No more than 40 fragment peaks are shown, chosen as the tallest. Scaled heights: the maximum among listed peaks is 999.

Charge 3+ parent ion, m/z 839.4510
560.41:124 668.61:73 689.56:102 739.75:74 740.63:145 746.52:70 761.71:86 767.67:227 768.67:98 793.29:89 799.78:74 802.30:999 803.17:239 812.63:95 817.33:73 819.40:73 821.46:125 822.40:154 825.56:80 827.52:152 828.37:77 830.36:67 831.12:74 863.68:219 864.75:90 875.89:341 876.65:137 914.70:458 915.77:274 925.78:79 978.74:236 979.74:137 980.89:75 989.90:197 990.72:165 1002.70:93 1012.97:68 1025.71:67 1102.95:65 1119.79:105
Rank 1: AIQLLEVFPPESTLDPAVYGTQK 85%
Chemical formula: C116H182N26O36 | Calculated monoisotopic mass: 2515.3210 Da | Mass error: +4.0 ppm | Share of listed intensity explained: 58% | Measured neutral mass: 2515.331 Da | Specificity: one end was not made by the enzyme | Residues whose order the peaks leave open: A1-Q3, P9-L14, P16-K23
Peak assignments:
863.68: y8
978.74: y9
802.30: y15^2
875.89: y16^2
989.90: y18^2
1102.95: y20^2
668.61: b6
767.67: b7
914.70: b8
827.52: b15^2
768.67: b7 13C
864.75: y8 13C
915.77: b8 13C
979.74: y9 13C

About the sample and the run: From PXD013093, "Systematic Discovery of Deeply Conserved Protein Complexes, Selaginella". Species sampled: Selaginella moellendorffii. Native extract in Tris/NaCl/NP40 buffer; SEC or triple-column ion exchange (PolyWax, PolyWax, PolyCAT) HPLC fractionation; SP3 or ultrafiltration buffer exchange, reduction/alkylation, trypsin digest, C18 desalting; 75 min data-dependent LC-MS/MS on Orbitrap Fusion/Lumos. Digest: trypsin. Instrument used: Orbitrap Fusion Lumos. Fragment m/z values are accurate only to about 0.5.